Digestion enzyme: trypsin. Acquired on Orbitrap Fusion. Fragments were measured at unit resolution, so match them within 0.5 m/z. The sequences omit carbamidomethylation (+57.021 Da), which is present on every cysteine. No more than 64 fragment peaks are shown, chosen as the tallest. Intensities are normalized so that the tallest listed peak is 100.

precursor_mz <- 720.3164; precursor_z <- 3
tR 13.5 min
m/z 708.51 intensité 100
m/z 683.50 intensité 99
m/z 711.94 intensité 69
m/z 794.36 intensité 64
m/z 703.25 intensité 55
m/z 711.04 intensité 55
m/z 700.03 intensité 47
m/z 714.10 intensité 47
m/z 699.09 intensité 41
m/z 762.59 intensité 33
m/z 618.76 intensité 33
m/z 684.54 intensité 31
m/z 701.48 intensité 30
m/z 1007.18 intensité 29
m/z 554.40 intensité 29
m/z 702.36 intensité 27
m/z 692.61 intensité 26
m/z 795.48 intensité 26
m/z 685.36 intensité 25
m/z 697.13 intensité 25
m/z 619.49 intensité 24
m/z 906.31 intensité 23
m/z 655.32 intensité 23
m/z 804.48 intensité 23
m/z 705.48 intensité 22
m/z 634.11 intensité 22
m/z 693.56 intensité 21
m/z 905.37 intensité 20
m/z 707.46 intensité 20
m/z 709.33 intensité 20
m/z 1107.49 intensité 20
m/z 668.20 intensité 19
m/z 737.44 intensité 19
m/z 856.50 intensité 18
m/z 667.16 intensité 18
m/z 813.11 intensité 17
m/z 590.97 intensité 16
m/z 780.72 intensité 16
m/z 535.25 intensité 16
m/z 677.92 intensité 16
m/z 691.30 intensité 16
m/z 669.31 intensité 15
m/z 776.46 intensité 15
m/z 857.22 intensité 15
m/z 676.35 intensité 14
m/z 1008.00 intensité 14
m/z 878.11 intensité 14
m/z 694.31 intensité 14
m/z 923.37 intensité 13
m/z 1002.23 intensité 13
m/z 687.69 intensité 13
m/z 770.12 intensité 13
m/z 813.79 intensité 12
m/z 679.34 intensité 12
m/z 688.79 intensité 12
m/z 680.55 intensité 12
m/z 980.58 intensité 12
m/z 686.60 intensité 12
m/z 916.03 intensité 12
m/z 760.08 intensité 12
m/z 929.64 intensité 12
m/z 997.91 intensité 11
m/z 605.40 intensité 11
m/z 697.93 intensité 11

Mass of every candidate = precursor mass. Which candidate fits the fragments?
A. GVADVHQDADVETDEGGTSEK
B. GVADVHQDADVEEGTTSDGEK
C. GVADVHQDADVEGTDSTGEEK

Final answer: B, GVADVHQDADVEEGTTSDGEK. Totals of matched b and y ions: 10 for A, 18 for B and 12 for C.

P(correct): 99%
Labelled peaks: b13 2+ (683.50), b14 2+ (711.94), y8 (794.36), b15 2+ (762.59), b12 2+ (618.76), y20 3+ (701.48), b20 2+ (1007.18), b11 2+ (554.40), y8 13C (795.48), y12 2+ (634.11), b7 (707.46), b11 (1107.49), y7 (737.44), b17 2+ (856.50), b16 2+ (813.11), y5 (535.25), y9 (923.37), y19 2+ (1002.23)